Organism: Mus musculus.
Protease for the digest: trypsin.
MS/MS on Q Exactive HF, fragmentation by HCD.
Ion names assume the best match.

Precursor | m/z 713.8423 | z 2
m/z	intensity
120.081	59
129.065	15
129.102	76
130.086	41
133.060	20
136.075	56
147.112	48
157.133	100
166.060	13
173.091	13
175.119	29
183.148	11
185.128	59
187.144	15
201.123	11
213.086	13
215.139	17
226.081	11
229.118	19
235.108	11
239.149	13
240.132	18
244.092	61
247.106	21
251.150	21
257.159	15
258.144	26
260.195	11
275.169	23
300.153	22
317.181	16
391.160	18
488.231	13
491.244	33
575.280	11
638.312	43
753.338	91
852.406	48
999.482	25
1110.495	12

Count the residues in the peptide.
Residue count: 12.

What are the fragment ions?
147.11 y1+ +K; 275.17 y2+ +Q; 491.24 y4+ +SE; 638.31 y5+ +F; 753.34 y6+ +N(deam); 852.41 y7+ +V; 999.48 y8+ +F; 185.13 b2+ +AL; 300.15 b3+ +D; 575.28 b5+ +QF; 129.10 y1-H2O+; 130.09 y1-NH3+; 257.16 y2-H2O+; 258.14 y2-NH3+; 157.13 a2+; 201.12 internal-LD-CO; 229.12 internal-LD; 235.11 internal-FS; 244.09 internal-DQ; 391.16 internal-DQF; 120.08 imm. F

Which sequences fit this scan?
  ALDQFVN(deam)FSEQK [0.99]

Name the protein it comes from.
Structural maintenance of chromosomes protein 3 (Smc3, Q9CW03), residues 986 to 997.

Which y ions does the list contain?
y1, y2, y4, y5, y6, y7 and y8.

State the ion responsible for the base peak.
The identity of the m/z 157.133 peak is a2+: the first 2 residues (AL), charge 1+, minus CO.

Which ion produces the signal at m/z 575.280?
The peak at m/z 575.280 belongs to b5+, i.e. the first 5 residues (ALDQF), charge 1+.